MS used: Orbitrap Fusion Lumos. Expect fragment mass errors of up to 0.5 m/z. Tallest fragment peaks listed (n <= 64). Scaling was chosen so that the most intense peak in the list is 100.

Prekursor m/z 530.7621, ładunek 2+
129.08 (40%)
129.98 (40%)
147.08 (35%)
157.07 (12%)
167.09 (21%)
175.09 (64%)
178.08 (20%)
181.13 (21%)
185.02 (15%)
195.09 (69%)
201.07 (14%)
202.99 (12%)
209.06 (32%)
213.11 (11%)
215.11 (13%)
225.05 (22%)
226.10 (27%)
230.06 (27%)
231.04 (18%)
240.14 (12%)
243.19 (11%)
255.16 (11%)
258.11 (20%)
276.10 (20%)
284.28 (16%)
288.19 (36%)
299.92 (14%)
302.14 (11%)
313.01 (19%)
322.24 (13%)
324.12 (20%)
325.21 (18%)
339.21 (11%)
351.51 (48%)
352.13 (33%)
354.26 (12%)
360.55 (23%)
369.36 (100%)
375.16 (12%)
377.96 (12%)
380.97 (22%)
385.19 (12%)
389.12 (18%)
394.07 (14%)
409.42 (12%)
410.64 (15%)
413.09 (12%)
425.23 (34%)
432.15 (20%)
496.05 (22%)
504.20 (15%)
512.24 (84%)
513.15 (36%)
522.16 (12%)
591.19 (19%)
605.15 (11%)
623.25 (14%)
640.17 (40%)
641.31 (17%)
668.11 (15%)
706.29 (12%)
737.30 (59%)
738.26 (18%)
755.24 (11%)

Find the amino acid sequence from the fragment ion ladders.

The precursor has m/z 530.7621 and charge 2+, which gives a neutral mass of 1059.510 Da.

y ladder, read from the C-terminal end, beginning with water plus a proton (19.018):
y1 175.09: +156.07 = R
y2 288.19: +113.10 = L/I
y3 425.23: +137.04 = H
y4 512.24: +87.01 = S
y5 640.17: +127.93 = K/Q
y6 737.30: +97.13 = P
Between the last y ion and the whole peptide (MH+): 323.22 = perhaps H + W (order unknown)

The b ions, taken from the N-terminus, build up from a proton (1.007):
b2 209.06: +208.05 = perhaps A + H (order unknown)
b3 324.12: +115.06 = D

From these steps alone: (208.05 Da)DP(K/Q)SHLR. I and L are not distinguished.

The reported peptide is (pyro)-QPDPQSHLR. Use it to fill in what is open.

- (pyro)-QP: calculated 208.085, observed 208.05
Calculated mass 1059.510 Da; observed 1059.510 Da.

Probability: 99%
Peak identities: y6++ (369.36); y4+ (512.24); y1+ (175.09); y6+ (737.30); y5+ (640.17); y2+ (288.19); y4+ iso1 (513.15); y3+ (425.23); b2+ (209.06); a2+ (181.13); b3+ (324.12); y6+ iso1 (738.26); y5+ iso1 (641.31); y5-NH3+ (623.25); y1-H2O+ (157.07); b7-H2O+ (755.24)